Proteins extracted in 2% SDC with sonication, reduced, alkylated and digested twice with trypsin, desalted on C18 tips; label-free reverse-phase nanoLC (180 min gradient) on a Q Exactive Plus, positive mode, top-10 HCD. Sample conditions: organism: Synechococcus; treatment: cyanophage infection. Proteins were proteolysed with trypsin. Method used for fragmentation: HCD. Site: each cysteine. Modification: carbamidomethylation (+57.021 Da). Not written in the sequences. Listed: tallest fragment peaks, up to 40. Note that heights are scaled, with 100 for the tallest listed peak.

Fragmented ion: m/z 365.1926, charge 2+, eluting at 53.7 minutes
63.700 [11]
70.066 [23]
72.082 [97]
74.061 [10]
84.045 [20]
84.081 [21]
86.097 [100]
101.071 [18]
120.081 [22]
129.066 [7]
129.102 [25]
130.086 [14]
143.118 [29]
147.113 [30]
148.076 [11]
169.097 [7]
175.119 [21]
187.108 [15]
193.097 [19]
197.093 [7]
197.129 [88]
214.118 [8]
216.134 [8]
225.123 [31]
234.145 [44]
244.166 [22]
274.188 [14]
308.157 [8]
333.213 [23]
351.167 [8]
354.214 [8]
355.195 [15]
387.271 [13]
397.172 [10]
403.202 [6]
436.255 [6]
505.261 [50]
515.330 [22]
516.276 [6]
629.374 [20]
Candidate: [Gln->pyro-Glu]-QLTEAGK (likely, 75%)
Measured neutral mass: 728.371 Da
Identified fragments:
63.700 [11] ?
70.066 [23] ?
72.082 [97] ?
74.061 [10] immonium T
84.045 [20] a1
84.081 [21] immonium K-NH3
86.097 [100] immonium L/I
101.071 [18] immonium Q
120.081 [22] ?
129.066 [7] ?
129.102 [25] y1-H2O
130.086 [14] y1-NH3
143.118 [29] ?
147.113 [30] y1
148.076 [11] ?
169.097 [7] ?
175.119 [21] ?
187.108 [15] y2-NH3
193.097 [19] ?
197.093 [7] ?
197.129 [88] a2
214.118 [8] ?
216.134 [8] ?
225.123 [31] b2
234.145 [44] ?
244.166 [22] ?
274.188 [14] ?
308.157 [8] b3-H2O
333.213 [23] ?
351.167 [8] ?
354.214 [8] ?
355.195 [15] ?
387.271 [13] ?
397.172 [10] ?
403.202 [6] ?
436.255 [6] ?
505.261 [50] y5
515.330 [22] ?
516.276 [6] ?
629.374 [20] ?